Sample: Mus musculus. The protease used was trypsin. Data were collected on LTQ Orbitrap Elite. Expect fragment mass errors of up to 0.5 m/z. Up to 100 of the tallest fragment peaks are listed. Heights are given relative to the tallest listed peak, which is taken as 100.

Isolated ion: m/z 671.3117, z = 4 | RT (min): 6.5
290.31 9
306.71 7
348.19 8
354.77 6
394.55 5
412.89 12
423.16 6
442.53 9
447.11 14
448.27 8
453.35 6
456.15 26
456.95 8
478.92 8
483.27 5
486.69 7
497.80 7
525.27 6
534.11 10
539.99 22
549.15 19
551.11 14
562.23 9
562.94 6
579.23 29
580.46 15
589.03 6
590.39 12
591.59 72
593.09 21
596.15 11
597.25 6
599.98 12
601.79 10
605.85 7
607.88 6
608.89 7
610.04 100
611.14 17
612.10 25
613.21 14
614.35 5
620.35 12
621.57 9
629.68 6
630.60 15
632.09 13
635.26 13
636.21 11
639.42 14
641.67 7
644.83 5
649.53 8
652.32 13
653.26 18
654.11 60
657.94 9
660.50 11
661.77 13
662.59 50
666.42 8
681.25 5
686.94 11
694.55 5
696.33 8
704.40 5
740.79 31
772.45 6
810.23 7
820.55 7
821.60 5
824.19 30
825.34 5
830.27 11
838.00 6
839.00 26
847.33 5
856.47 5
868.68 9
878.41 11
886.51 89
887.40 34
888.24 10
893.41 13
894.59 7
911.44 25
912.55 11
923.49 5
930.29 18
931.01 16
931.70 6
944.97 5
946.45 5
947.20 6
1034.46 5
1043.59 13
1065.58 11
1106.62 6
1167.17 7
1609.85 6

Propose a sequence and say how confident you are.
GRHGSGSGQSPGHGQRGSGSGQSPSYGR (0.99)

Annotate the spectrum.
y18^2	886.51
y18^3	591.59
y15^2	740.79
b9 or y26^3	824.19
y5	579.23
b10^2	456.15
b10	911.44
y16^3	539.99
y19^2	930.29
b14^2 or b21^3	630.60
b7	639.42
b23-H2O^2	1043.59
b10-H2O	893.41
b9^2	412.89
y19^3	620.35
b10 M+1	912.55
b13^2	601.79
y5-NH3	562.23
y5^2	290.31
y6	666.42
b8	696.33
b10-H2O M+1	894.59
y17^2	838.00
b21^2	944.97
b15^2	694.55

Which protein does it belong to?
Hornerin (HRNR, Q86YZ3, Homo sapiens), residues 881 to 908.